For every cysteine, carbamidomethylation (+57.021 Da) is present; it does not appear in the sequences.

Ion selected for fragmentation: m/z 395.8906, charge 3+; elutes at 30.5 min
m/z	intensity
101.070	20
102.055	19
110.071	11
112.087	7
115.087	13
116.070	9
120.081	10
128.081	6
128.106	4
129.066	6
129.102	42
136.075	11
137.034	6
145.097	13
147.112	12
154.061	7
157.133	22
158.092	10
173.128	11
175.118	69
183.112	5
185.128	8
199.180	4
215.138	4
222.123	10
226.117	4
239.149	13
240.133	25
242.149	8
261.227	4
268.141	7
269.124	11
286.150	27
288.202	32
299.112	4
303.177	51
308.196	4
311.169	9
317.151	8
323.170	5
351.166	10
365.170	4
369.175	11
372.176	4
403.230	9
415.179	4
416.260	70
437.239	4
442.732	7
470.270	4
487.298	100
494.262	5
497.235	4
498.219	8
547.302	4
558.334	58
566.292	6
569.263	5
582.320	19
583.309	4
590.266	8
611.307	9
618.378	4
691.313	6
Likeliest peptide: QKEELAALQR
Assignment confidence: 0.99
Not ruled out: none
Modified residues: none
Monoisotopic mass: 1184.6513 Da
Bond coverage: 5 of 9
Neutral mass: 1184.650 Da
Order not fixed by the main ion series: Q1-L5
Peak identities: 101.070 (a1) | 102.055 (imm. E) | 112.087 (imm. R-NH3) | 120.081 (b2-H2O^2) | 157.133 (LA-CO internal) | 158.092 (y1-NH3) | 175.118 (y1) | 185.128 (LA internal) | 239.149 (b2-H2O) | 240.133 (b2-NH3) | 242.149 (LQ internal) | 286.150 (y2-NH3) | 303.177 (y2) | 369.175 (b3-NH3) | 372.176 (EEL internal) | 416.260 (y3) | 470.270 (y4-NH3) | 487.298 (y4) | 497.235 (b4-H2O) | 498.219 (b4-NH3) | 558.334 (y5) | 611.307 (b5-NH3)

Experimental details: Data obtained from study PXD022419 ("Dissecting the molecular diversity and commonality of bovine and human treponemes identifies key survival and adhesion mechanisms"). The sample: material: cell pellet. Enzyme used for proteolysis: trypsin. Instrument for these spectra: Q Exactive.